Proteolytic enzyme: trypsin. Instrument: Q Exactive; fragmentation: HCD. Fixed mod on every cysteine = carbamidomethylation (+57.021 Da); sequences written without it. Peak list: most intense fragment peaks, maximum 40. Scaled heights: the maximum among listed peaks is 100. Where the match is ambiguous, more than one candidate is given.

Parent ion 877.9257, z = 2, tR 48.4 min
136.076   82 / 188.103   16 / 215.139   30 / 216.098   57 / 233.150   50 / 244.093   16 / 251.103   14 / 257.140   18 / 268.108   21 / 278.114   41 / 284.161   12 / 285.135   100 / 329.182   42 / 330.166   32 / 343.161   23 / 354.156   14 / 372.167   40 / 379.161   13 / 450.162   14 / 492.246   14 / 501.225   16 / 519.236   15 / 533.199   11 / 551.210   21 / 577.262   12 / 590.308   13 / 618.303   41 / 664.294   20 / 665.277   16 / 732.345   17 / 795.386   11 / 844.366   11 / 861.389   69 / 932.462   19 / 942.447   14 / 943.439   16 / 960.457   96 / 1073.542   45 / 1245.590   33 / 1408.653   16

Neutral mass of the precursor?
The m/z less the proton mass (1.00728), all multiplied by 2, is 1753.837 Da.

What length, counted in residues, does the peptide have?
15 amino acid residues.

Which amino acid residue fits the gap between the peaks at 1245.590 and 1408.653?
A residue mass of 163.063, that of tyrosine (Y), matches the observed gap of 163.063.

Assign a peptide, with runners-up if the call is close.
FHSFVNEVIGDYNTL
Probability correct: 99%
Next best: none

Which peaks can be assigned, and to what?
136.076: immonium Y, 188.103: NT-28 internal, 215.139: y2-18, 216.098: NT internal, 233.150: y2, 244.093: NE internal, 257.140: a2, 278.114: YN internal, 285.135: b2, 329.182: y3-18, 330.166: y3-17, 343.161: VNE internal, 354.156: b3-18, 372.167: b3, 379.161: YNT internal, 450.162: GDYN internal, 492.246: y4-18, 501.225: b4-18, 519.236: b4, 590.308: a5, 618.303: b5, 664.294: y6-18, 665.277: y6-17, 732.345: b6, 795.386: y7, 844.366: b7-17, 861.389: b7, 932.462: a8, 942.447: b8-18, 943.439: b8-17, 960.457: b8, 1073.542: b9, 1245.590: b11, 1408.653: b12

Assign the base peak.
The signal at m/z 285.135 corresponds to b2, namely the first 2 residues (FH), charge 1+.